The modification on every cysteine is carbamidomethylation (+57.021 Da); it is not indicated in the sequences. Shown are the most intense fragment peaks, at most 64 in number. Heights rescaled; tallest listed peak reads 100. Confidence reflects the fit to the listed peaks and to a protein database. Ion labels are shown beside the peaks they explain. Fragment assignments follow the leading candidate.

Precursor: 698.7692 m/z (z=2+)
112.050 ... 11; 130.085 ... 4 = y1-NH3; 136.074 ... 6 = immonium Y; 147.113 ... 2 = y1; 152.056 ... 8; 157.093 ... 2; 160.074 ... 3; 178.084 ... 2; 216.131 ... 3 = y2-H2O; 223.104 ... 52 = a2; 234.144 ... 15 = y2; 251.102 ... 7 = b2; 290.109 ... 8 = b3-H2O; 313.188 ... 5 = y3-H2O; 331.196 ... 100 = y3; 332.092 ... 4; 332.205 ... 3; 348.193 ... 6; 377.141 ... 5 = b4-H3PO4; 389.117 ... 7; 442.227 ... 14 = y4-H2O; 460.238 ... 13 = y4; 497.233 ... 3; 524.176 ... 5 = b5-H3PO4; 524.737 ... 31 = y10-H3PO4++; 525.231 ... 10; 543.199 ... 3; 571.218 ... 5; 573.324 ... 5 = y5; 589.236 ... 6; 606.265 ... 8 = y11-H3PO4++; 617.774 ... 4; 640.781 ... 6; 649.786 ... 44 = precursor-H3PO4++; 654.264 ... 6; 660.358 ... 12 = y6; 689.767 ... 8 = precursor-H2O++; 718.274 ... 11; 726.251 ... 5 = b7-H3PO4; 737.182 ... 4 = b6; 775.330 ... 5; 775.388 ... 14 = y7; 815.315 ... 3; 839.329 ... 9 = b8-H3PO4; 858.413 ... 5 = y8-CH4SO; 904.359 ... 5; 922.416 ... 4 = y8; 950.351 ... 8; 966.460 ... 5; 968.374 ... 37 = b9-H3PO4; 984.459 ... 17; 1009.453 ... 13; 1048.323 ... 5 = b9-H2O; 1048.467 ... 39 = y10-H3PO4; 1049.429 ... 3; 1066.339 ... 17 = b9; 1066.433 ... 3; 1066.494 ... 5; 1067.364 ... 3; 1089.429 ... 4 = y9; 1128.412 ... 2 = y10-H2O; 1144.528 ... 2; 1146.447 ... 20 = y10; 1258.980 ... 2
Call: SYGS(+79.97)M(+15.99)DSLEPSK
Confidence in the match: 0.99
Formula: C54H86N13O26PS
Precursor mass error: -1.9 ppm
Intensity explained: 75%
Bond coverage: 10 of 11
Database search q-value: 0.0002
Neutral mass: 1395.524 Da
Order not fixed by the main ion series: S1-Y2

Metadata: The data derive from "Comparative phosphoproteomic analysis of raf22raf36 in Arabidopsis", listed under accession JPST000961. Source organism: Arabidopsis thaliana. Protease used: trypsin. Acquisition was done on TripleTOF 5600.